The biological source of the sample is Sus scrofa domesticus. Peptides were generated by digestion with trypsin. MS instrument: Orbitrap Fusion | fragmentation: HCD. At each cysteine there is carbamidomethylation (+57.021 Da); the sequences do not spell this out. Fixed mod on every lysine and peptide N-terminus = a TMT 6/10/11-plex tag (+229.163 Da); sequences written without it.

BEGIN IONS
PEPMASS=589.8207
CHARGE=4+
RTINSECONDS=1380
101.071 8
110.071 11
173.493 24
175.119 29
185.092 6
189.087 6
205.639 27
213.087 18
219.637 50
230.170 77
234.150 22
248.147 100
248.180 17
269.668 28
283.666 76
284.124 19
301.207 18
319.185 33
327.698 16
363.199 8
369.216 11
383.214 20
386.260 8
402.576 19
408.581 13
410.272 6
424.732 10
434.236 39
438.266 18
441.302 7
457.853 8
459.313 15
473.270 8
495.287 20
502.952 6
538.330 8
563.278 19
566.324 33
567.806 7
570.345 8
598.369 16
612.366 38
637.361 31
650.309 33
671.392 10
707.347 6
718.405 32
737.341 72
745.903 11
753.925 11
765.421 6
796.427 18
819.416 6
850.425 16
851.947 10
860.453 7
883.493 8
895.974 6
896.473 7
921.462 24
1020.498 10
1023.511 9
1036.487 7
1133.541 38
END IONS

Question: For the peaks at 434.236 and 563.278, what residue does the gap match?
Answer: Peak-to-peak difference 129.042; matches glutamate (E), residue mass 129.043.

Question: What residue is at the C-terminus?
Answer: Arginine, i.e. R.

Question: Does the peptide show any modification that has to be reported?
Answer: None.

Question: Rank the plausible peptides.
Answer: AHGAAQTKPDALSSEASTR
Certainty: 0.99
Alternative assignments: none in contention

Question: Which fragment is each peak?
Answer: y1 175.119 | y3 363.199 | y4 434.236 | y5 563.278 | y6 650.309 | y7 737.341 | y8 850.425 | y9 921.462 | y10 1036.487 | y11 1133.541 | y12^2 745.903 | y13^2 796.427 | y14^2 860.453 | y15^2 895.974 | b1 301.207 | b2 438.266 | b2^2 219.637 | b3 495.287 | b3^2 248.147 | b4 566.324 | b4^2 283.666 | b5 637.361 | b5^2 319.185 | b6 765.421 | b6^2 383.214 | b8^2 612.366 | b8^3 408.581 | b10^2 718.405 | b11^2 753.925 | b11^3 502.952 | y14-NH3^2 851.947 | b7-H2O^2 424.732 | a2 410.272 | a4 538.330 | int. PD-CO 185.092 | int. ST 189.087 | int. PD 213.087 | int. PDA 284.124 | int. TK-H2O 441.302 | int. TK 459.313 | int. KPD 570.345 | int. TKPD 671.392 | imm Q 101.071 | imm H 110.071 | whole tag 230.170 | y15^2 13C 896.473

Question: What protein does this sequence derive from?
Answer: Very long-chain specific acyl-CoA dehydrogenase, mitochondrial (ACADVL, A0A0B8RTA8), residues 41 to 59.

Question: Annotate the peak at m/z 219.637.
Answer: m/z 219.637: b2^2, the first 2 residues (AH), charge 2+.